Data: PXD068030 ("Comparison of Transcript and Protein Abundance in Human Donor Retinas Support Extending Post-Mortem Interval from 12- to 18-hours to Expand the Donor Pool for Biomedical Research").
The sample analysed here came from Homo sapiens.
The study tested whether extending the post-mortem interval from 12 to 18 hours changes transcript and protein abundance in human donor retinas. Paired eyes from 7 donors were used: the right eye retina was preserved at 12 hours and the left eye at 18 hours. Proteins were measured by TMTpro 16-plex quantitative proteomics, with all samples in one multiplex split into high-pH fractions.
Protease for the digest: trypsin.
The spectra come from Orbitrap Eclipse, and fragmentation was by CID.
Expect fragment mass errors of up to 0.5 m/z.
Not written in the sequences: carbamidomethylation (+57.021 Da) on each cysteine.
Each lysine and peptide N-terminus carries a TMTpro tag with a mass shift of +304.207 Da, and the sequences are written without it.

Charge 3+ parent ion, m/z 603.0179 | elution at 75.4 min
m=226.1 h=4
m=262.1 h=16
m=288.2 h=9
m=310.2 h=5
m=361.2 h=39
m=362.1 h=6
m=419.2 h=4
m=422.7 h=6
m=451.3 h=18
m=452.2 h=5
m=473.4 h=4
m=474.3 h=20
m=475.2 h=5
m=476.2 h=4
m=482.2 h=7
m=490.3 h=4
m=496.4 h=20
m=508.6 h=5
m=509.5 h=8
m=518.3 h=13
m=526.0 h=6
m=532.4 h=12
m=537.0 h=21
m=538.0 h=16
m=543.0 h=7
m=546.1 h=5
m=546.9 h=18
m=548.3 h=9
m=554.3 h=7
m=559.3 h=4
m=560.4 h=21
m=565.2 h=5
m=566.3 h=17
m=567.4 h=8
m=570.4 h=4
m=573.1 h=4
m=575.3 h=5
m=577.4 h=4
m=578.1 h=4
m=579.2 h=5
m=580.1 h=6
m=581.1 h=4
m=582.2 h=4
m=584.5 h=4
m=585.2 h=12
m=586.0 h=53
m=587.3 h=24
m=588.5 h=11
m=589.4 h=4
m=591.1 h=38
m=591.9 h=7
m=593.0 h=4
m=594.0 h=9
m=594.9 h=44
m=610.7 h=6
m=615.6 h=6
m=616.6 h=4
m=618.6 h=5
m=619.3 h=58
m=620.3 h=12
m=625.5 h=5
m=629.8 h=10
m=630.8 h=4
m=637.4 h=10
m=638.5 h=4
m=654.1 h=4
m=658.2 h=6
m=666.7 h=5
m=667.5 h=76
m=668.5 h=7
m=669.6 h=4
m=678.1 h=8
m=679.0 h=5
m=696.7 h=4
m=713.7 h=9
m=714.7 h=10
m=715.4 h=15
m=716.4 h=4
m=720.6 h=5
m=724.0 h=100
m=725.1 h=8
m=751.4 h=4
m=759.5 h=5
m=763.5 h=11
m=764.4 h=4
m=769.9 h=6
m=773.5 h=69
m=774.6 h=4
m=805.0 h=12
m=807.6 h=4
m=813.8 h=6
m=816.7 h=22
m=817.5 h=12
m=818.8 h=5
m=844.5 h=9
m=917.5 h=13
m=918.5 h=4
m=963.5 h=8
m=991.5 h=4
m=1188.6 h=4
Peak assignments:
262.1 y2 +SR
361.2 y3 +V
474.3 y4 +L
587.3 y5 +L
715.4 y6 +Q
963.5 y8 +FT
1188.6 y10 +PQ
594.9 y10^2
419.2 b1 +N
532.4 b2 +L
619.3 b3 +S
844.5 b5 +PQ
991.5 b6 +F
496.4 b6^2
546.9 b7^2 +T
667.5 b9^2 +QL
724.0 b10^2 +L
773.5 b11^2 +V
586.0 y10-H2O^2
629.8 y11-NH3^2 or y11-H2O^2
362.1 y3 13C
475.2 y4 13C
588.5 y5 13C
620.3 b3 13C
First choice: NLSPQFTQLLVSR, 99%
Mods: only the fixed ones
Chemical formula: C75[13C]7H136N20[15N]2O23
Theoretical neutral mass: 1806.0324 Da
Explained intensity: 53%
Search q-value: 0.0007
From protein: Peflin (PEF1, Q9UBV8)
Location: 216-228
Peptide ends: one end was not made by the enzyme
Order not fixed by the main ion series: P4-Q5, S12-R13